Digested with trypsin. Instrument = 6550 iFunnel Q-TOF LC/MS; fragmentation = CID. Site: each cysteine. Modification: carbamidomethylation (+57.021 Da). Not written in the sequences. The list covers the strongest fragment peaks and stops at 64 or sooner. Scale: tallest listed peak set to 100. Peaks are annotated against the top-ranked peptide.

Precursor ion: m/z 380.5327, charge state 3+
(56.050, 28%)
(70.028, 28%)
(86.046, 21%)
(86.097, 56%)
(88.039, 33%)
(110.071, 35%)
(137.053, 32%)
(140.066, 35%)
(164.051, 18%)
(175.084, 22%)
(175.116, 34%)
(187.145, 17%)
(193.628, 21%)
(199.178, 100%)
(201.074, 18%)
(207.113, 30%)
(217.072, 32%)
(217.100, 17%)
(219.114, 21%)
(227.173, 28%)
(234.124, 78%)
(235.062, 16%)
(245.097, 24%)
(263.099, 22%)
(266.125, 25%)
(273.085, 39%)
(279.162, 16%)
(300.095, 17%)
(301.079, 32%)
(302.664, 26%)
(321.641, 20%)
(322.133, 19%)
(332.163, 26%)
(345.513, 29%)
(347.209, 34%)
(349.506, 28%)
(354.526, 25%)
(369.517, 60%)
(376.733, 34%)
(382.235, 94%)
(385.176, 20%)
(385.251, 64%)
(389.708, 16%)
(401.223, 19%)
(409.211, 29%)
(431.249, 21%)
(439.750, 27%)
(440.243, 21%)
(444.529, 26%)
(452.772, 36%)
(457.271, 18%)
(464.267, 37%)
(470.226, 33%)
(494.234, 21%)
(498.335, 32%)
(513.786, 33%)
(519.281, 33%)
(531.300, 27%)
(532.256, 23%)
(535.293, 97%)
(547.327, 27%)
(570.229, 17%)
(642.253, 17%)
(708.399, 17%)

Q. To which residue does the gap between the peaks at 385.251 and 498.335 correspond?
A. The interval measures 113.084 and matches leucine or isoleucine (L/I), residue mass 113.084.

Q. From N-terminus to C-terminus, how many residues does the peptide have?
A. Residue count: 10.

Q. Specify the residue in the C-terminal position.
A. Arginine [R].

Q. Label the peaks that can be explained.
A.
m/z 175.116: y(1) +R
m/z 385.251: y(3) +PL
m/z 498.335: y(4) +I
m/z 382.235: y(7)^2 +AGH
m/z 439.750: y(8)^2 +D
m/z 642.253: b(6)
m/z 321.641: b(6)^2
m/z 245.097: b(2)-NH3
m/z 234.124: a(2)
m/z 86.097: imm L/I
m/z 88.039: imm D
m/z 110.071: imm H

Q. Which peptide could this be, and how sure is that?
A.
1. NFDAGHIPLR [probable]

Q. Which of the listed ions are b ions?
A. b6.

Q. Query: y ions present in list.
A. y1, y3, y4, y7 and y8.

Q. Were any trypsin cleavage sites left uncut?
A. No, none.